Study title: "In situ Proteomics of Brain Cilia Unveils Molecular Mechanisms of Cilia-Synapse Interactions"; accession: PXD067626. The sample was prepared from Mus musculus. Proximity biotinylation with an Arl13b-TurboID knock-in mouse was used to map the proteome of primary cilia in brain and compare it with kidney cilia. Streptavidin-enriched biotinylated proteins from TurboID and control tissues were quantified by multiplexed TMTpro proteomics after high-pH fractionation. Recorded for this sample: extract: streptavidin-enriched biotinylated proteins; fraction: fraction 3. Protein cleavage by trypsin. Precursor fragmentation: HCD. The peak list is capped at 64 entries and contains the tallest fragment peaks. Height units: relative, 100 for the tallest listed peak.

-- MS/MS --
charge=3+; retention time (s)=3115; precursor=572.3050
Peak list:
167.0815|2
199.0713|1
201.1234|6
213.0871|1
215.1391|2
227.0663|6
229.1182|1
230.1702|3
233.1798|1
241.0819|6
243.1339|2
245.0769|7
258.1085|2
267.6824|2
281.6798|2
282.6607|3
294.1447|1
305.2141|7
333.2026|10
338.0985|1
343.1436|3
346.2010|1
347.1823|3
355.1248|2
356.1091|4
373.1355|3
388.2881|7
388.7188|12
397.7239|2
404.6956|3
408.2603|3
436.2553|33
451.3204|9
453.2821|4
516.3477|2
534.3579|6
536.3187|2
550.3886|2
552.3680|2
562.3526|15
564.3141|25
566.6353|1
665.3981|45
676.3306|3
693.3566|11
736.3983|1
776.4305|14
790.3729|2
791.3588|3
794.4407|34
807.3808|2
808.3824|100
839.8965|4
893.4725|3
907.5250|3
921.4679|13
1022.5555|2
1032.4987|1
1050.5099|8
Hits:
#1 (tmtpro)-MQEDIEMT(-h2o)K(tmtpro), 90%
Formula: C61[13C]14H125N13[15N]4O23S2
Theoretical neutral mass: 1713.8927 Da
Mass error: +0.3 ppm
Explained intensity: 84%
Bonds covered: 8 of 8
Neutral mass: 1713.893 Da
Ions assigned:
451.3204,y1 +K(tmtpro)
534.3579,y2 +T(-h2o)
267.6824,y2++
665.3981,y3 +M
333.2026,y3++
794.4407,y4 +E
397.7239,y4++
907.5250,y5 +I
1022.5555,y6 +D
436.2553,b1 +(tmtpro)-M
564.3141,b2 +Q
693.3566,b3 +E
808.3824,b4 +D
921.4679,b5 +I
1050.5099,b6 +E
516.3477,y2-H2O
776.4305,y4-H2O
388.7188,y4-H2O++
676.3306,b3-NH3
790.3729,b4-H2O
791.3588,b4-NH3
1032.4987,b6-H2O
408.2603,a1
536.3187,a2
893.4725,a5
566.6353,precursor-NH3+++
201.1234,internal DI-CO
215.1391,internal IE-CO
227.0663,internal ED-H2O
229.1182,internal DI
243.1339,internal IE
245.0769,internal ED
258.1085,internal QE
355.1248,internal QED-H2O
373.1355,internal QED
305.2141,whole tag